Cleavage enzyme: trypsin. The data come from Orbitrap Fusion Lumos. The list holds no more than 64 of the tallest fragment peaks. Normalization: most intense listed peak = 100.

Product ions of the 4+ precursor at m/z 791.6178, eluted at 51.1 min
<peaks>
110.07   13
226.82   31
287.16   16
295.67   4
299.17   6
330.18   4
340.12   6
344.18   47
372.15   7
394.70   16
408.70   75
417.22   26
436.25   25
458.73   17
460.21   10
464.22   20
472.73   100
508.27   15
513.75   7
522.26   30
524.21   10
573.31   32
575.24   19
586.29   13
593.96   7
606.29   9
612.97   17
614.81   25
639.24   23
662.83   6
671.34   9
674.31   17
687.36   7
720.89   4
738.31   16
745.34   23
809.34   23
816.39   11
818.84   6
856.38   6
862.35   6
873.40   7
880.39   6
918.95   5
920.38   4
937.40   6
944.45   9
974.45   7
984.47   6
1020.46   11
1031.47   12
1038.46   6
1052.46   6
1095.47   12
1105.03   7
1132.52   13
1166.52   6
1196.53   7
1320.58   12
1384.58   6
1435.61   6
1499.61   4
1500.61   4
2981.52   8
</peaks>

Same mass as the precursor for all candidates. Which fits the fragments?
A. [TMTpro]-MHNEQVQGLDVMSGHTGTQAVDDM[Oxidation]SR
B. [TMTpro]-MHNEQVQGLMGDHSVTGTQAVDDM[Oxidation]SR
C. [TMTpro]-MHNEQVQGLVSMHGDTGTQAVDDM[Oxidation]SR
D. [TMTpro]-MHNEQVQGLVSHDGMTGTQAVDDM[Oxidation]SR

Pick D, [TMTpro]-MHNEQVQGLVSHDGMTGTQAVDDM[Oxidation]SR. Matched b and y ions: 22 for A, 22 for B, 26 for C and 31 for D.

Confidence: 99%
Peak annotations:
immonium H	110.07
b2++	287.16
int QGL	299.17
int SHD	340.12
b3++	344.18
int NEQ	372.15
b4++	408.70
b1	436.25
y4-CH4SO	460.21
b5-NH3++	464.22
b5++	472.73
b6-NH3++	513.75
b6++	522.26
y4	524.21
b2	573.31
y16+++	575.24
b7++	586.29
b13+++	593.96
b8-NH3++	606.29
b14+++	612.97
b8++	614.81
y5	639.24
b9-NH3++	662.83
b9++	671.34
y6-CH4SO	674.31
b3	687.36
b10++	720.89
y6	738.31
y7-CH4SO	745.34
y7	809.34
b4	816.39
y15++	818.84
y16++	862.35
y8-CH4SO	873.40
b14++	918.95
y8-NH3	920.38
y8	937.40
b5	944.45
y9-CH4SO	974.45
b15++	984.47
y10-CH4SO	1031.47
y9	1038.46
y20-NH3++	1052.46
y10	1095.47
b18-H2O++	1105.03
y11-CH4SO	1132.52
y11	1196.53
y13-CH4SO	1320.58
y13	1384.58
y14-CH4SO	1435.61
y14	1499.61
y14 13C	1500.61